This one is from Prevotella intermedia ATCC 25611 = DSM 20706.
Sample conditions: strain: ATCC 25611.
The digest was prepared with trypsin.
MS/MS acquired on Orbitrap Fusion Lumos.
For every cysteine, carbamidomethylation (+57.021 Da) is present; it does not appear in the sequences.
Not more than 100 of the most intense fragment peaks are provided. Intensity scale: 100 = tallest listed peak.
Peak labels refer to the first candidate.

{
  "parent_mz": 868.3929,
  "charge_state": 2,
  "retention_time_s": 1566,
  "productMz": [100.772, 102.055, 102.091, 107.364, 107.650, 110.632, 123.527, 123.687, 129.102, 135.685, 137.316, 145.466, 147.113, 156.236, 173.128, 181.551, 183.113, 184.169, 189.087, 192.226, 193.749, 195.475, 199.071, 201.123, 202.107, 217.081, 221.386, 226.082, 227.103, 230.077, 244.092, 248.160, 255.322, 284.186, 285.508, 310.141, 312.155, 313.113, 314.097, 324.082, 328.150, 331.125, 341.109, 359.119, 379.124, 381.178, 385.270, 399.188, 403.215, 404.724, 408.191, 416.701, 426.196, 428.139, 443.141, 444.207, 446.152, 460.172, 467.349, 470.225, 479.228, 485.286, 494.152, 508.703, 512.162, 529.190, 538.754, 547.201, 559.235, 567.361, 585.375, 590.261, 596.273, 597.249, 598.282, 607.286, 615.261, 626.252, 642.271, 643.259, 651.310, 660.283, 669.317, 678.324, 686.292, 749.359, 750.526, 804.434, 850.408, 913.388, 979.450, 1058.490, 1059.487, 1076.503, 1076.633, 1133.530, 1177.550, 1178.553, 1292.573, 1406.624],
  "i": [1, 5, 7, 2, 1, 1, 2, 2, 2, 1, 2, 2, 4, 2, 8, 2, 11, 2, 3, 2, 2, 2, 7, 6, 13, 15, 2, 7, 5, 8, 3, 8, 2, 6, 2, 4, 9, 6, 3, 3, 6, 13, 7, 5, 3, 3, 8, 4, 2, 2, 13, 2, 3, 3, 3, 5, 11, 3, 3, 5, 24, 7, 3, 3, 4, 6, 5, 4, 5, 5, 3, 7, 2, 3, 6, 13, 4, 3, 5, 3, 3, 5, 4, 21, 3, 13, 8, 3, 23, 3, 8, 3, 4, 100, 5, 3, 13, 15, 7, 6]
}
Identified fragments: y1+ = 147.11 | y2+ = 248.16 | y3+ = 408.19 | y4+ = 479.23 | y5+ = 607.29 | y6+ = 678.32 | y7+ = 749.36 | y8+ = 850.41 | y9+ = 979.45 | y10+ = 1076.50 | y10++ = 538.75 | y11+ = 1177.55 | y12+ = 1292.57 | y13+ = 1406.62 | b2+ = 201.12 | b4+ = 444.21 | b5+ = 559.24 | b6+ = 660.28 | y1-H2O+ = 129.10 | y5-NH3+ = 590.26 | y8-H2O++ = 416.70 | y10-H2O+ = 1058.49 | b2-H2O+ = 183.11 | b3-H2O+ = 312.16 | b4-H2O+ = 426.20 | b6-H2O+ = 642.27 | b6-NH3+ = 643.26 | a2+ = 173.13 | internal SE-CO = 189.09 | internal SE-H2O = 199.07 | internal SE = 217.08 | internal EN-H2O = 226.08 | internal PE = 227.10 | internal ND = 230.08 | internal EN = 244.09 | internal TPE-H2O = 310.14 | internal SEN-H2O = 313.11 | internal TPE = 328.15 | internal SEN = 331.13 | internal END-H2O = 341.11 | internal END = 359.12 | internal PETA = 399.19 | internal SEND = 446.15 | internal PETAA = 470.23 | internal PETAAQ = 598.28 | immonium E = 102.06 | y10-H2O+ 13C = 1059.49 | y11+ 13C = 1178.55
Match: LSENDTPETAAQACTK (almost certain, 99%)
Elemental formula: C69H114N20O30S; Theoretical neutral mass: 1734.7730 Da; Precursor mass error: -1.0 ppm; Intensity explained: 73%; Bond coverage: 14 of 15; Precursor neutral mass: 1734.771 Da